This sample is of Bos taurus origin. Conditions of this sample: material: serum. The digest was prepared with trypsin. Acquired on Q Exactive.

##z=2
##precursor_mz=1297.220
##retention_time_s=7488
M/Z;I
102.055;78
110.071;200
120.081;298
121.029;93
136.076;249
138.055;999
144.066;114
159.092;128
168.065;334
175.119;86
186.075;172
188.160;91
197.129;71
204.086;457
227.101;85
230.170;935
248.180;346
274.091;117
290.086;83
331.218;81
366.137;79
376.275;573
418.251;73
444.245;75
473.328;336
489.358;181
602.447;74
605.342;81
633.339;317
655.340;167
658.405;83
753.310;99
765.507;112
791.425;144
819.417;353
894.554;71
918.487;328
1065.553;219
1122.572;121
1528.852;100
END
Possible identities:
1. (tmt)-TSSQWVFGPAYFVEYLIK(tmt) (0.90)
Mods: a TMT 6/10/11-plex tag on the N-terminus and a TMT 6/10/11-plex tag on K18 | Calculated mass: 2592.4034 Da | Explained intensity: 52% | Source protein: Fetuin-B (FETUB, Q58D62)
Peak annotations: immonium E at 102.055 | immonium F at 120.081 | immonium Y at 136.076 | immonium W at 159.092 | intact tag at 230.170 | b1 at 331.218 | y1 at 376.275 | b2 at 418.251 | y2 at 489.358 | y3 at 602.447 | a4 at 605.342 | b4 at 633.339 | y4 at 765.507 | a5 at 791.425 | b5 at 819.417 | y5 at 894.554 | b6 at 918.487 | b7 at 1065.553 | b8 at 1122.572 | y11 at 1528.852